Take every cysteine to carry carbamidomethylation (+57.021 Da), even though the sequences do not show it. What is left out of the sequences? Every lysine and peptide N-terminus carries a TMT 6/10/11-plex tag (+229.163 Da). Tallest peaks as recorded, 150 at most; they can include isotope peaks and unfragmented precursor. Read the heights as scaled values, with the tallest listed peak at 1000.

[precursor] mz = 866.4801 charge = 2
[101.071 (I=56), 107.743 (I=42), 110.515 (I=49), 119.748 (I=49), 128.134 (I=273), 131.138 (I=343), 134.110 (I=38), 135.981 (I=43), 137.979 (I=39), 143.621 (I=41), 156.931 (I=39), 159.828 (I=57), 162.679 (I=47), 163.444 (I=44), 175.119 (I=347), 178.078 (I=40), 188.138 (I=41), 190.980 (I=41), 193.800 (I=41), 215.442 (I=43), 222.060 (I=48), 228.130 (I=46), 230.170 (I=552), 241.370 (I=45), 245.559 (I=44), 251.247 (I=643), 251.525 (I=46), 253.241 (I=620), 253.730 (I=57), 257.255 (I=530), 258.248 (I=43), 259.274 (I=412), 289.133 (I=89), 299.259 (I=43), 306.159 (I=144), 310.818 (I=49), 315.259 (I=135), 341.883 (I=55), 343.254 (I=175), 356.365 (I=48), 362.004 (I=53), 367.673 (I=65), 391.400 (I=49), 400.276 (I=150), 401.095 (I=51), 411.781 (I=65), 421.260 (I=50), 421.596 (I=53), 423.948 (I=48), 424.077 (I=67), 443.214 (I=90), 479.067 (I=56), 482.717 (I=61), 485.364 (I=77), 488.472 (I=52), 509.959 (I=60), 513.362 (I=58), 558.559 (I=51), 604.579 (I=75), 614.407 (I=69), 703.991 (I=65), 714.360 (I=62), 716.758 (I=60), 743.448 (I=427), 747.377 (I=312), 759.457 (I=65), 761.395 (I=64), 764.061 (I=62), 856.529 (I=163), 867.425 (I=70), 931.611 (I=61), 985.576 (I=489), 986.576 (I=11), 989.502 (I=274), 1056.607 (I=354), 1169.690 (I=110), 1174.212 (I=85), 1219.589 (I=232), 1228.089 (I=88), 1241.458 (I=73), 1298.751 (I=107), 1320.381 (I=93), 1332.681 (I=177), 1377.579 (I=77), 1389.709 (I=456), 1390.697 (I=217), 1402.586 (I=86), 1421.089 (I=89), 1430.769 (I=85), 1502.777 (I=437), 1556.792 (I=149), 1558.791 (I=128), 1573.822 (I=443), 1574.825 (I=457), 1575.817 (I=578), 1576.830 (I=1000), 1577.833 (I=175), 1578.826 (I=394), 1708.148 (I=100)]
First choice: LGLTEIEAIQEMR
Est. probability: 0.99
Formula: C72[13C]4H131N18[15N]O24S
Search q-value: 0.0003
Protein's organism: Mytilus galloprovincialis
Neutral mass: 1730.946 Da
Order not shown by the fragments: Q10-E11
Fragment ions: imm(Q) 101.07 | reporter ion 128.13 | reporter ion 131.14 | y1 175.12 | tag ion 230.17 | y2-17 289.13 | y2 306.16 | a1 315.26 | b1 343.25 | b2 400.28 | internal EIEA 443.21 | a3 485.36 | b3 513.36 | b4 614.41 | b5 743.45 | y6 747.38 | b6 856.53 | b7 985.58 | b7 iso1 986.58 | y8 989.50 | b8 1056.61 | b9 1169.69 | y10 1219.59 | y11 1332.68 | y12 1389.71

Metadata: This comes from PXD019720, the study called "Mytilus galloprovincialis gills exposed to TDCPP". Organism of origin: Mytilus galloprovincialis. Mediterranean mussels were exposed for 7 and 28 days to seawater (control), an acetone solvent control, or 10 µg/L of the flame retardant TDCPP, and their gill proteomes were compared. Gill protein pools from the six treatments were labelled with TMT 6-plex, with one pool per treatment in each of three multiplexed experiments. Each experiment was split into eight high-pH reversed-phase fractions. The peptides result from digestion with trypsin. Analysis was carried out on LTQ Orbitrap Elite.